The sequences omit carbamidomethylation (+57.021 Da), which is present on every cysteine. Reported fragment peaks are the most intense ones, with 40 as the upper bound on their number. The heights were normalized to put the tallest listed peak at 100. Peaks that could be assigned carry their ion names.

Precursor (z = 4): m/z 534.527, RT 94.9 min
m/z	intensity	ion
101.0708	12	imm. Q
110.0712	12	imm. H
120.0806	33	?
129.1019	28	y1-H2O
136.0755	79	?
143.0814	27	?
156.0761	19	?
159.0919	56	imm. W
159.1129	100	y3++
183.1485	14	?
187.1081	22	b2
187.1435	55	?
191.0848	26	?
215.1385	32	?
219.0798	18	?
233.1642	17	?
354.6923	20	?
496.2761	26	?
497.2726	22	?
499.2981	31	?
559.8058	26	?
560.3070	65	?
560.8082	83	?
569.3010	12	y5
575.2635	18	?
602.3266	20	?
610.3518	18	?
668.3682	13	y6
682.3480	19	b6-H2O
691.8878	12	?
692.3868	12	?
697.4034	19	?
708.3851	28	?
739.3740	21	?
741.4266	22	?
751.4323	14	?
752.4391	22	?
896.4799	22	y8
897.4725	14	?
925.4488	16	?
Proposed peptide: SVDLREPAGWQDLVDHGIK (90%)
Modifications: none; Elemental formula: C94H147N27O30; Cleavages seen: 5 of 18; Observed mass: 2134.079 Da; Order not fixed by the main ion series: S1-V2, D3-Q11, D12-L13, D15-H16, G17-K19

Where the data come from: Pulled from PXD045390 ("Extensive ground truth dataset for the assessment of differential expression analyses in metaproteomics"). Proteolysis: trypsin. The spectra come from Orbitrap Exploris 480, and fragmentation was by HCD.